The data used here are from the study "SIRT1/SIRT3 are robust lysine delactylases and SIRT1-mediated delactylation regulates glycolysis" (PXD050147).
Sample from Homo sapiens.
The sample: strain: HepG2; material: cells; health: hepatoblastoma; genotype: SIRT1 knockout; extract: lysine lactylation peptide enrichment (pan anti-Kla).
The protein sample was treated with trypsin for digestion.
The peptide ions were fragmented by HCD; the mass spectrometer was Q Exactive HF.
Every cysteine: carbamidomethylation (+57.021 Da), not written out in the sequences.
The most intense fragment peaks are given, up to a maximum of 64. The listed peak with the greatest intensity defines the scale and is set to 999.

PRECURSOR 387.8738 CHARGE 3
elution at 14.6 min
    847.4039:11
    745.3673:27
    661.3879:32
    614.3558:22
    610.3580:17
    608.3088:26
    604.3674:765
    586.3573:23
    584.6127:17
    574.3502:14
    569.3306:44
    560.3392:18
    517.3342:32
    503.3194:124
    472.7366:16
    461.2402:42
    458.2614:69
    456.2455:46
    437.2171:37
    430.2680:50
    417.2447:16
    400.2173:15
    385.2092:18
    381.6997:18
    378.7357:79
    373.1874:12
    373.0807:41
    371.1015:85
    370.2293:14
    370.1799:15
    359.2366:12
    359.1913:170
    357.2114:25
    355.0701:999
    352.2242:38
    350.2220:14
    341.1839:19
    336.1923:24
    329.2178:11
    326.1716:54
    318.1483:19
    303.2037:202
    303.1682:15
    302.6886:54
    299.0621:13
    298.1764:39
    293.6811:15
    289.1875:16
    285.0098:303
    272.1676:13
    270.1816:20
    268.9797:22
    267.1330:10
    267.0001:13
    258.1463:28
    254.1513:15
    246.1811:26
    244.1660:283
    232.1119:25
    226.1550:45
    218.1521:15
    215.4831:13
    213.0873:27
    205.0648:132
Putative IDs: not identified
Observed mass: 1160.600 Da